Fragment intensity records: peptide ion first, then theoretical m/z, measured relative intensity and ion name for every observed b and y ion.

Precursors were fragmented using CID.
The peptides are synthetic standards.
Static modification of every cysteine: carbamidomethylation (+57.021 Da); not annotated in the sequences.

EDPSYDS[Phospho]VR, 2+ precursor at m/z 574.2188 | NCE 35
    175.12:5 (y1)
    245.08:3 (b2)
    274.19:2 (y2)
    403.66:10 (y6^2+)
    429.16:1 (b4)
    441.19:9 (y3)
    452.18:100 (y7^2+)
    509.70:3 (y8^2+)
    556.21:82 (y4)
    592.22:1 (b5)
    707.25:2 (b6)
    719.28:9 (y5)
    806.31:3 (y6)
    903.36:11 (y7)
    973.32:1 (b8)

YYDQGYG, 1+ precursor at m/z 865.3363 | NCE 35
    296.12:1 (y3)
    327.13:8 (b2)
    424.18:7 (y4)
    442.16:17 (b3)
    539.21:12 (y5)
    570.22:22 (b4)
    627.24:31 (b5)
    702.27:2 (y6)
    790.30:100 (b6)

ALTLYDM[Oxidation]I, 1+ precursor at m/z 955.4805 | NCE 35
    279.14:3 (y2)
    286.18:3 (b3)
    394.16:13 (y3)
    399.26:3 (b4)
    557.23:51 (y4)
    562.32:30 (b5)
    670.31:47 (y5)
    677.35:31 (b6)
    771.36:58 (y6)
    824.39:100 (b7)
    884.44:16 (y7)

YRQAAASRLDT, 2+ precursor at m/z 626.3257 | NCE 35
    320.17:4 (b2)
    452.74:8 (b8^2+)
    509.28:3 (b9^2+)
    519.27:1 (b4)
    566.80:100 (b10^2+)
    590.30:3 (b5)
    591.31:2 (y5)
    661.34:4 (b6)
    662.35:4 (y6)
    733.38:3 (y7)
    748.37:2 (b7)
    804.42:3 (y8)
    932.48:7 (y9)

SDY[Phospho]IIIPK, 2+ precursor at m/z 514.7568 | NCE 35
    147.11:2 (y1)
    203.07:16 (b2)
    244.17:100 (y2)
    357.25:56 (y3)
    446.10:20 (b3)
    470.33:21 (y4)
    471.24:23 (y7^2+)
    559.18:37 (b4)
    583.42:20 (y5)
    672.26:79 (b5)
    785.35:80 (b6)
    826.45:67 (y6)
    882.40:6 (b7)
    941.47:2 (y7)

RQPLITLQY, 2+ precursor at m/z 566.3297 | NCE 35
    182.08:4 (y1)
    285.17:6 (b2)
    310.14:19 (y2)
    355.22:3 (b6^2+)
    411.76:25 (b7^2+)
    423.22:5 (y3)
    475.79:100 (b8^2+)
    495.30:9 (b4)
    524.27:33 (y4)
    608.39:73 (b5)
    637.36:5 (y5)
    709.44:23 (b6)
    822.52:38 (b7)
    847.49:7 (y7)
    950.58:15 (b8)

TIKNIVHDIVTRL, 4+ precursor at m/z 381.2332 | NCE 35
    195.13:2 (y3^2+)
    215.14:7 (b2)
    244.66:4 (y4^2+)
    285.68:1 (b5^2+)
    288.20:3 (y2)
    307.84:8 (b8^3+)
    335.22:2 (b6^2+)
    343.23:1 (b3)
    345.54:7 (b9^3+)
    355.89:5 (y9^3+)
    358.72:4 (y6^2+)
    389.25:81 (y3)
    403.75:3 (b7^2+)
    427.25:5 (y7^2+)
    436.60:100 (y11^3+)
    457.28:3 (b4)
    461.26:42 (b8^2+)
    464.28:6 (b12^3+)
    474.29:42 (y12^3+)
    476.78:28 (y8^2+)
    488.32:26 (y4)
    517.80:75 (b9^2+)
    533.32:4 (y9^2+)
    567.34:4 (b10^2+)
    570.36:2 (b5)
    590.35:4 (y10^2+)
    601.40:2 (y5)
    716.43:1 (y6)

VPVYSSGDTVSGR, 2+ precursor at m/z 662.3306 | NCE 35
    197.13:5 (b2)
    232.14:1 (y2)
    296.20:6 (b3)
    319.17:5 (y3)
    418.24:4 (y4)
    433.20:2 (y9^2+)
    459.26:9 (b4)
    514.74:3 (y10^2+)
    519.29:13 (y5)
    546.29:10 (b5)
    564.27:5 (y11^2+)
    612.80:100 (y12^2+)
    633.32:3 (b6)
    634.32:11 (y6)
    690.35:2 (b7)
    691.34:17 (y7)
    778.37:24 (y8)
    805.37:8 (b8)
    865.40:58 (y9)
    906.42:2 (b9)
    1005.49:4 (b10)
    1028.46:54 (y10)
    1092.52:1 (b11)
    1127.53:23 (y11)
    1224.59:2 (y12)

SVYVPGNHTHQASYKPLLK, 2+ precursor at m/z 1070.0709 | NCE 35
    350.17:7 (b3)
    449.24:3 (b4)
    470.33:26 (y4)
    598.43:4 (y5)
    711.90:2 (y12^2+)
    717.36:2 (b7)
    761.49:2 (y6)
    797.43:3 (y14^2+)
    835.41:3 (b15^2+)
    845.95:100 (y15^2+)
    848.52:7 (y7)
    854.42:4 (b8)
    895.49:17 (y16^2+)
    919.56:8 (y8)
    940.48:7 (b17^2+)
    955.46:5 (b9)
    977.02:17 (y17^2+)
    997.02:25 (b18^2+)
    1026.55:5 (y18^2+)
    1047.62:7 (y9)
    1092.52:3 (b10)
    1184.68:9 (y10)
    1220.58:7 (b11)
    1285.73:10 (y11)
    1291.62:7 (b12)
    1378.65:1 (b13)
    1422.79:7 (y12)
    1536.83:1 (y13)
    1541.71:8 (b14)
    1593.85:2 (y14)
    1669.81:24 (b15)
    1690.90:32 (y15)

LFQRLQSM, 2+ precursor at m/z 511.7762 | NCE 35
    150.06:9 (y1)
    237.09:47 (y2)
    261.16:2 (b2)
    329.71:3 (b5^2+)
    365.15:29 (y3)
    381.70:24 (y6^2+)
    393.73:12 (b6^2+)
    437.25:62 (b7^2+)
    455.23:5 (y7^2+)
    478.23:22 (y4)
    545.32:31 (b4)
    658.40:69 (b5)
    786.46:100 (b6)
    873.49:28 (b7)

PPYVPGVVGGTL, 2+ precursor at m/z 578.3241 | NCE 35
    347.19:12 (y4)
    446.26:69 (y5)
    457.24:100 (b4)
    545.33:6 (y6)
    554.30:6 (b5)
    699.40:100 (y8)
    710.39:81 (b7)
    798.47:6 (y9)
    809.46:69 (b8)
    866.48:6 (b9)
    923.50:12 (b10)
    1024.55:25 (b11)